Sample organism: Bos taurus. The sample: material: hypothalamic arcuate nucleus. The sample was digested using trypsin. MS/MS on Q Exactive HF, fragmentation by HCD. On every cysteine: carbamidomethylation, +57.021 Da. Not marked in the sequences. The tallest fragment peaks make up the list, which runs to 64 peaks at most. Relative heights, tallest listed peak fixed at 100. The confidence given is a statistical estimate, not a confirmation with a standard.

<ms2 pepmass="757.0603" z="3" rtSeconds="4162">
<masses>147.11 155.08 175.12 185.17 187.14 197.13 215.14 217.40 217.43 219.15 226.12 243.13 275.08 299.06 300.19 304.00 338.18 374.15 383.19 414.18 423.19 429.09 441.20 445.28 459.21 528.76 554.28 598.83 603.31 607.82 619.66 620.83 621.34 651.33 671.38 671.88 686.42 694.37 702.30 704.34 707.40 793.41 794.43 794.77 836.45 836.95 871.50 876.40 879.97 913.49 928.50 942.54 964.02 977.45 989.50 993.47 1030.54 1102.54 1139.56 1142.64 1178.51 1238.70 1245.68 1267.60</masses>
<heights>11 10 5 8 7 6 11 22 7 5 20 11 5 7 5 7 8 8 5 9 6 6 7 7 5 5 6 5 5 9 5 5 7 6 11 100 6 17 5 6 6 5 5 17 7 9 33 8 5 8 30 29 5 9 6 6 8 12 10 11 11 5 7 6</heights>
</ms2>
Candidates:
  GMPGAPSPTPAAHALGEEGPALIK, 0.90
Mods: none | Molecular formula: C100H161N27O31S | Precursor error: +0.8 ppm | Intensity explained: 16% | Bond coverage: 8 of 23 | Source protein: AHNAK nucleoprotein 2 (AHNAK2, A0A3Q1MK97) | Observed mass: 2268.159 Da
Ion assignments: y1 (147.11), y3^2 (187.14), y9 (913.49), y17^2 (836.45), y18^2 (879.97), y19^2 (928.50), y20^2 (964.02), y22^3 (694.37), b5 (414.18), y17^2 M+1 (836.95)